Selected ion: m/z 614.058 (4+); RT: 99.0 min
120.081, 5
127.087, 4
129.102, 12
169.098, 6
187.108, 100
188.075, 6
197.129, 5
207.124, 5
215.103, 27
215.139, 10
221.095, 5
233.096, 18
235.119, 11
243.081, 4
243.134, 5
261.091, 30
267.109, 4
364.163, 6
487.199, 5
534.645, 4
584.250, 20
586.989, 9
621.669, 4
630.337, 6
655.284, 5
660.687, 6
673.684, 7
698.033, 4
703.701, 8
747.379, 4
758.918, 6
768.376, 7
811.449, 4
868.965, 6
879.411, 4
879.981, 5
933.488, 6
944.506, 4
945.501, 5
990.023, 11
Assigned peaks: y2 at 221.095; y4 at 487.199; y5 at 584.250; y6 at 655.284; y7 at 768.376; y15 2+ at 811.449; y16 2+ at 868.965; y17 2+ at 933.488; y18 2+ at 990.023; b2 at 215.103; y8-NH3 at 879.411; y14-H2O 2+ at 758.918; a2 at 187.108; internal AP at 169.098; internal PH-CO at 207.124; internal EL-CO at 215.139; internal ME-CO at 233.096; internal PH at 235.119; internal ME-H2O at 243.081; internal EL at 243.134; internal ME at 261.091; internal HE at 267.109; internal PHE at 364.163
Candidate sequences:
1. DVMELEDSARGKLLQLAPHEMA, very likely
PTMs: none
Chemical formula: C104H173N29O35S2
Theoretical neutral mass: 2452.2090 Da
Explained intensity: 75%
Source protein: U5 small nuclear ribonucleoprotein 200 kDa helicase (LOC113505650, A0A7E5WTU0)
Location: 1991-2012

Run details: Organism: Trichoplusia ni. Conditions of this sample: strain: High Five cells; material: purified recombinant human UBR4/KCMF1/CALM1 complex with copurified insect proteins; extract: HisTrap affinity and size-exclusion purification. Enzyme: Asp-N. Fragmentation was carried out by HCD, with Orbitrap Exploris 480 as the instrument.